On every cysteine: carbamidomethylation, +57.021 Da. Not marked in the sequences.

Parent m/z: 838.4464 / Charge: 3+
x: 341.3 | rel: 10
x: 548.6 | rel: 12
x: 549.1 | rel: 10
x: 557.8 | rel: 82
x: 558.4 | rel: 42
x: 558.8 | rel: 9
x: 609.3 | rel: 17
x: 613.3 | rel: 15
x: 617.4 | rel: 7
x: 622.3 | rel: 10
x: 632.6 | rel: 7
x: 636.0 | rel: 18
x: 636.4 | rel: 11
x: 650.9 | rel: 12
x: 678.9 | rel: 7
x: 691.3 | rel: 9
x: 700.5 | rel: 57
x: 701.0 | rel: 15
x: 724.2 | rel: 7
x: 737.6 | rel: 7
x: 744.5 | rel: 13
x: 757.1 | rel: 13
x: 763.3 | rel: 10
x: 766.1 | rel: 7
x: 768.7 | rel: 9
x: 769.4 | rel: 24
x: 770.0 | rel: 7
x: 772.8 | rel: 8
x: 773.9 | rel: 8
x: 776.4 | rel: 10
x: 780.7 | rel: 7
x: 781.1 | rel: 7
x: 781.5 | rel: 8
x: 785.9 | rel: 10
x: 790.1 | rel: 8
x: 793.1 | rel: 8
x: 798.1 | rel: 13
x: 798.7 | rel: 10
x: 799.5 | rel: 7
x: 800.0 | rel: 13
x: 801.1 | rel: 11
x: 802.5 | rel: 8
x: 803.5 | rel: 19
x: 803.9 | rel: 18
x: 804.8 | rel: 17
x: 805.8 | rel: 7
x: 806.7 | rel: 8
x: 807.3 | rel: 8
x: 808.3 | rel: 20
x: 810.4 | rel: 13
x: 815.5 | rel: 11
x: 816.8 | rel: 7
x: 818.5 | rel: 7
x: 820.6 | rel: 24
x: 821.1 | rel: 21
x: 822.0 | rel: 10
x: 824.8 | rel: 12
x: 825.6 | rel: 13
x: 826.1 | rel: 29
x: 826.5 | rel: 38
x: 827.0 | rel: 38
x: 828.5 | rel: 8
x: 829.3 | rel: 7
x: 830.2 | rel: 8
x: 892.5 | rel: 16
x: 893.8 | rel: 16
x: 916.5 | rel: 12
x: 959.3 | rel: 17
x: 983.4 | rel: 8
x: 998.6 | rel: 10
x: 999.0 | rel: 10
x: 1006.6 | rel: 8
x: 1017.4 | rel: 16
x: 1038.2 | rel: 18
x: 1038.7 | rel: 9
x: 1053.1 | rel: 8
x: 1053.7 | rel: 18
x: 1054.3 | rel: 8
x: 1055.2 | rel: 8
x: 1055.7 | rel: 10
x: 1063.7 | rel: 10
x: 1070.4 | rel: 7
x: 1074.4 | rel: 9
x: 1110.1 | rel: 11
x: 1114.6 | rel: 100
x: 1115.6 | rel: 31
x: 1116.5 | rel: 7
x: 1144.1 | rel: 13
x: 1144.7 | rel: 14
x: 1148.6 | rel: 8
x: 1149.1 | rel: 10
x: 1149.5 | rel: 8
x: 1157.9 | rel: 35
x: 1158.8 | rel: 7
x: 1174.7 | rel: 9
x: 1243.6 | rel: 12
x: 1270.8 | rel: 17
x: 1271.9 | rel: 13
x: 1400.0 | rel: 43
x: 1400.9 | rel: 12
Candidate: GVITLIFDKAVLEPTFCPMYAK
Confidence: 90%
Modifications: only the fixed ones
Formula: C118H185N25O31S2
Monoisotopic mass: 2512.3110 Da
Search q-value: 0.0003
Order taken from the database: G1-I6, D8-V11, P18-K22
Interpreted peaks: y9+ (1114.6), y9++ (557.8), b13++ (700.5), b13+ (1400.0), b11+ (1157.9), y9+ isotope (1115.6), y6+ (769.4), b12++ (636.0), y5+ (609.3), y16++ (959.3), b12+ (1270.8), y8+ (1017.4), b7+ (744.5), b12+ isotope (1271.9), y7+ (916.5), b13+ isotope (1400.9), y10+ (1243.6), y17-H2O++ (1006.6), y11++ (678.9), b11+ isotope (1158.8)

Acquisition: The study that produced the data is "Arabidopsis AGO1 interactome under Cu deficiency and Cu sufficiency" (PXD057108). The sample was sourced from Arabidopsis thaliana. Peptides were generated by digestion with trypsin. Fragmentation by CID; spectra measured on Orbitrap Fusion. Fragment m/z values are accurate only to about 0.5.